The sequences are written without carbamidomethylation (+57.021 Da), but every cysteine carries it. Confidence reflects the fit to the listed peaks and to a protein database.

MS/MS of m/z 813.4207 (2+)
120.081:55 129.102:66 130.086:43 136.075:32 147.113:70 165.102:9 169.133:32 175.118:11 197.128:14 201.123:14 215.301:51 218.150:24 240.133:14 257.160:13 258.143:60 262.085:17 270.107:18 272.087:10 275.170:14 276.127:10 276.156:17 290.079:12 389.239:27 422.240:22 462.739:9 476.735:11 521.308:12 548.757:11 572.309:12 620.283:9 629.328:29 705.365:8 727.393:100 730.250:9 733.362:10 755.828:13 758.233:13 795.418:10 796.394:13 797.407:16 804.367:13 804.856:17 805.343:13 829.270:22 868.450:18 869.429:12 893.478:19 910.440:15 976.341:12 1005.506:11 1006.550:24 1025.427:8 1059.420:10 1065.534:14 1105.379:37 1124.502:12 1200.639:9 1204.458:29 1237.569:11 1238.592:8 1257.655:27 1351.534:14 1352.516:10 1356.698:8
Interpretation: GDPVGGHINNYLLEK
Reliability: 0.99
Not ruled out: -
Modifications: none
Explained intensity: 45%
Cleavages seen: 11 of 14
Observed mass: 1624.827 Da
Residues the ladder does not order: G1-D2, N9-Y11
Fragment annotation: 129.102 y1-18 | 130.086 y1-17 | 136.075 imm. Y | 147.113 y1 | 258.143 y2-18 | 270.107 b3 | 276.156 y2 | 389.239 y3 | 572.309 y9^2 | 620.283 b7 | 629.328 y11^2 | 705.365 a8 | 727.393 y13^2 | 733.362 b8 | 893.478 y7 | 1006.550 y8 | 1124.502 b11 | 1200.639 y10 | 1257.655 y11

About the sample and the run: The protease here was trypsin. Fragmentation: HCD; instrument: Q Exactive HF-X.